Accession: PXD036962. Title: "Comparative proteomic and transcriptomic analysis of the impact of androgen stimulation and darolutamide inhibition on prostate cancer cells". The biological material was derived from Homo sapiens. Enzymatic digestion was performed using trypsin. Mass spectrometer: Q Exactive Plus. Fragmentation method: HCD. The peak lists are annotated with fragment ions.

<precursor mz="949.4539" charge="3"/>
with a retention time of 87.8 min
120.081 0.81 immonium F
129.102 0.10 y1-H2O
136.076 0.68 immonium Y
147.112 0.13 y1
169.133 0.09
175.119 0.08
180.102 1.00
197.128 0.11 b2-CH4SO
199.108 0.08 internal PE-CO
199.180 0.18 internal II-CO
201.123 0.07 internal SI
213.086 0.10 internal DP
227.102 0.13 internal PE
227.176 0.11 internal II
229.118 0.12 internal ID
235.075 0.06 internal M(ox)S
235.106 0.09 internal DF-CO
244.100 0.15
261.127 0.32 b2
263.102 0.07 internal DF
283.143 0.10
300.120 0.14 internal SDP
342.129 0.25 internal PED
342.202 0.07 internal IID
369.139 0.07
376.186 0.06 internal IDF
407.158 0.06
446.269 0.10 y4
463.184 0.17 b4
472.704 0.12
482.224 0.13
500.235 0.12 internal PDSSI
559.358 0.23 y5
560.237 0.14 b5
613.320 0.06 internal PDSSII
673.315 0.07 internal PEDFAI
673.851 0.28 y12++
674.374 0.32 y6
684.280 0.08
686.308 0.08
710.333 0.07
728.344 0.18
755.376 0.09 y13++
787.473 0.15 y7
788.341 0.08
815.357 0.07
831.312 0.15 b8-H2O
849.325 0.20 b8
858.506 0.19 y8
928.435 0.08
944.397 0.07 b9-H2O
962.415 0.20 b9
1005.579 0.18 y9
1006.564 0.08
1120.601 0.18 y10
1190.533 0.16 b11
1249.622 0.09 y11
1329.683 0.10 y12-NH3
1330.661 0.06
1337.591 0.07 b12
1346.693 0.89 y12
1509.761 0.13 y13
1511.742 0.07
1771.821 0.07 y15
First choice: LM(ox)SDPDSSIIDFYPEDFAIDLNGKK (prob. 99%)
Theoretical neutral mass: 2845.3368 Da; Mass error: +1.1 ppm; Matched intensity: 75%; Cleavages seen: 18 of 24; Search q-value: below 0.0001; Order not shown by the fragments: L1-M2, S3-D4, D6-S8, N22-K24